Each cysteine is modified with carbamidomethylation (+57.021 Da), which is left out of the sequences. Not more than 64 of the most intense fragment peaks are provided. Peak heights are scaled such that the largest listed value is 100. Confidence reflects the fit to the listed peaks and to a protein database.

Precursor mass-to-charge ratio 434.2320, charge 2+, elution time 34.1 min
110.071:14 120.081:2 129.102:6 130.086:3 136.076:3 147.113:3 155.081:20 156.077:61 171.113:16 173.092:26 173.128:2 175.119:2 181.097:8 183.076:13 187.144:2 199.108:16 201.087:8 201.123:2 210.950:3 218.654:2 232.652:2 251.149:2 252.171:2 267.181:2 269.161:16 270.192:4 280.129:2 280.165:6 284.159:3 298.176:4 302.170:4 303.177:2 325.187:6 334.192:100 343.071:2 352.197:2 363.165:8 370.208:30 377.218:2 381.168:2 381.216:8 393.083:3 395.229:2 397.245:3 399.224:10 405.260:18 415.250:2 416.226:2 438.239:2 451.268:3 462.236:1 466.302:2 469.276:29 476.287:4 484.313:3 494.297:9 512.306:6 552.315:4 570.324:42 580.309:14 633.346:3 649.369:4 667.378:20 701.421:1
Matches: {"EAPTVTLH": "almost certain"}
Theoretical neutral mass: 866.4498 Da | Precursor mass error: -0.4 ppm | Source protein: BPI fold-containing family B member 3 (BPIFB3, P59826) | Species: Homo sapiens | Order taken from the database: E1-A2
Peak assignments: 110.071: imm. H, 156.077: y1, 171.113: internal PT-CO, 173.092: a2, 173.128: internal TV-CO, 181.097: internal PT-H2O, 183.076: b2-H2O, 199.108: internal PT, 201.087: b2, 201.123: internal TV, 251.149: y2-H2O, 269.161: y2, 280.129: b3-H2O, 280.165: internal PTV-H2O, 284.159: internal TVT-H2O, 298.176: internal PTV, 302.170: internal TVT, 325.187: y6-H2O^2, 334.192: y6^2, 352.197: y3-H2O, 370.208: y3, 399.224: internal PTVT, 451.268: y4-H2O, 469.276: y4, 512.306: internal PTVTL, 552.315: y5-H2O, 570.324: y5, 649.369: y6-H2O, 667.378: y6

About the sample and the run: Organism of origin: Homo sapiens. The fragmentation method was HCD.